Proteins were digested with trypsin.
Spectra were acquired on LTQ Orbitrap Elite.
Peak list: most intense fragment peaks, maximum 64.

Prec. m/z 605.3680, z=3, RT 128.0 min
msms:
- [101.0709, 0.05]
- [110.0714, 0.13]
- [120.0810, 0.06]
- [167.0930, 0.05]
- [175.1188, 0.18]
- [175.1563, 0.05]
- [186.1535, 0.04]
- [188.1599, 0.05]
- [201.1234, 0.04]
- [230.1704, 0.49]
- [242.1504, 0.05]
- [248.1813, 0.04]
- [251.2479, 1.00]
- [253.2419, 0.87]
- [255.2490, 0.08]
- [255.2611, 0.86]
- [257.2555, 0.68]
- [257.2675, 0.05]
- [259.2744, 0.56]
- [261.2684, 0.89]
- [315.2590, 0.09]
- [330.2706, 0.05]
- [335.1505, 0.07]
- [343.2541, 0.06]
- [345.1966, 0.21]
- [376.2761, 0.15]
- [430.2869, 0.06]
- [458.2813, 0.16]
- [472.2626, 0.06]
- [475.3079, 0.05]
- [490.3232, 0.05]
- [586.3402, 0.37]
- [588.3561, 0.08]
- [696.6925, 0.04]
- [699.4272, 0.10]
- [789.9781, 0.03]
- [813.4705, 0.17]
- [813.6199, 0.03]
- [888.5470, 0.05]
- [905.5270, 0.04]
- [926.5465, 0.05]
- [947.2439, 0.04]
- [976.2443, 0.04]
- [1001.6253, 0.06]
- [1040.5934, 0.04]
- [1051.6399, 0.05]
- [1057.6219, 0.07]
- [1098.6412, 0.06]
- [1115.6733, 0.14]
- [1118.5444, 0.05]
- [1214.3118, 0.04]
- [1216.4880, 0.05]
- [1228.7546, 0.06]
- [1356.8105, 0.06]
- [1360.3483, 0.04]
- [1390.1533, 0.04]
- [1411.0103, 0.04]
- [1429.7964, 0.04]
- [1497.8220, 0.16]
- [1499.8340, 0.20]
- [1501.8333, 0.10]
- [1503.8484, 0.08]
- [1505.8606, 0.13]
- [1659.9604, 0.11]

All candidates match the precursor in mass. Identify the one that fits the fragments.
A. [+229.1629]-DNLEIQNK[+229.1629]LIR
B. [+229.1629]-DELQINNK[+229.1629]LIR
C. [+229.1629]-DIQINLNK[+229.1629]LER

C fits best. Number of matched b and y ions: 2 for A, 2 for B and 13 for C.

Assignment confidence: 99%
Matched peaks: 175.12 -> y1, 888.55 -> y5, 1001.63 -> y6, 1115.67 -> y7, 1228.75 -> y8, 1356.81 -> y9, 345.20 -> b1, 458.28 -> b2, 586.34 -> b3, 699.43 -> b4, 813.47 -> b5, 926.55 -> b6, 1040.59 -> b7, 1098.64 -> y7-NH3, 430.29 -> a2, 101.07 -> imm. Q, 230.17 -> intact tag